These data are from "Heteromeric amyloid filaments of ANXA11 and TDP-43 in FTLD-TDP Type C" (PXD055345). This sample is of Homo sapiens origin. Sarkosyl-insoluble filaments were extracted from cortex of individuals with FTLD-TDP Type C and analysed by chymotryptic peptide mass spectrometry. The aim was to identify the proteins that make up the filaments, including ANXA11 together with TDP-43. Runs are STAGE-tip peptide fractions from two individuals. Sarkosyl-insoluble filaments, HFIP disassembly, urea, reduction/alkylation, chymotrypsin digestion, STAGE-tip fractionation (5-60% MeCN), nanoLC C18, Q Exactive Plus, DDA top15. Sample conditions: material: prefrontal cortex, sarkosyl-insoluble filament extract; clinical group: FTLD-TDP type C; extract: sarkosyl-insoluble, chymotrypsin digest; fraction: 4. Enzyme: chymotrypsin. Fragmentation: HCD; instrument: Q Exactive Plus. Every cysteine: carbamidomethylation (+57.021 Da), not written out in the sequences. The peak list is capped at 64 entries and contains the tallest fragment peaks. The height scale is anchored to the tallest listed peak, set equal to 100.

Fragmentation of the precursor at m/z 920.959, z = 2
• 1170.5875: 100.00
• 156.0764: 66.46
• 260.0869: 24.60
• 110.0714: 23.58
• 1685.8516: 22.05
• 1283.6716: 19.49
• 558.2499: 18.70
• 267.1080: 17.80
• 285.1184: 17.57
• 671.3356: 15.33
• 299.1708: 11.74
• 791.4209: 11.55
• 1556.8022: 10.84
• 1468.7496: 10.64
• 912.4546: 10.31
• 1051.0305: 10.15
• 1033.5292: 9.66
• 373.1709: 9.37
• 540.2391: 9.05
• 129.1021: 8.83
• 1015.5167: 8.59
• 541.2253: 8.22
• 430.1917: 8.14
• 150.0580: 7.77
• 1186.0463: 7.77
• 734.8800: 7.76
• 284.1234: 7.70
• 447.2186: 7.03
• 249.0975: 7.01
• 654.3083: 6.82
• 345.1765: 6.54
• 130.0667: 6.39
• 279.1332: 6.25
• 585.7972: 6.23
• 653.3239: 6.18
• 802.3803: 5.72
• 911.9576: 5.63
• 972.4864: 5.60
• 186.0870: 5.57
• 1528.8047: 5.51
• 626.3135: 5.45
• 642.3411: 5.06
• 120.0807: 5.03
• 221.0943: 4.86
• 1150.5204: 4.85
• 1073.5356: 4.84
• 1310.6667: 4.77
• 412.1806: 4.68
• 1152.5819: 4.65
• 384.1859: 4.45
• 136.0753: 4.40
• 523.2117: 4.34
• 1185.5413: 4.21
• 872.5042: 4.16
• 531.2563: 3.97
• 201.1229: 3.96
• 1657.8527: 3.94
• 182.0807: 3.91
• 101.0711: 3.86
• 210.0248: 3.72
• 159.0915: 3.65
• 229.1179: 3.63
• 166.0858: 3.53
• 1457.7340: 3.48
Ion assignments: 156.08: y1; 285.12: y2; 384.19: y3; 531.26: y4; 802.38: y6; 972.49: y8; 1073.54: y9; 1170.59: y10; 585.80: y10^2; 1283.67: y11; 642.34: y11^2; 1468.75: y13; 734.88: y13^2; 791.42: y14^2; 260.09: b3; 373.17: b4; 430.19: b5; 558.25: b6; 671.34: b7; 1310.67: b13; 1457.73: b14; 1556.80: b15; 1685.85: b16; 267.11: y2-H2O; 1152.58: y10-H2O; 412.18: b5-H2O; 540.24: b6-H2O; 541.23: b6-NH3; 653.32: b7-H2O; 654.31: b7-NH3; 345.18: a4; 1528.80: a15; 1657.85: a16; 911.96: p-H2O^2; 912.45: p-NH3^2; 186.09: internal GQ; 201.12: internal DL-CO; 229.12: internal DL; 299.17: internal LGQ; 101.07: imm. Q; 110.07: imm. H; 120.08: imm. F
Likeliest peptide: SGDLGQLPTGIRDFVEH
Assignment confidence: confident
Modifications: none
Formula: C80H125N23O27
Theoretical neutral mass: 1839.9115 Da
Backbone bonds with an ion: 12 of 16
Taxon: Homo sapiens
Order not shown by the fragments: S1-D3, G10-I11, R12-D13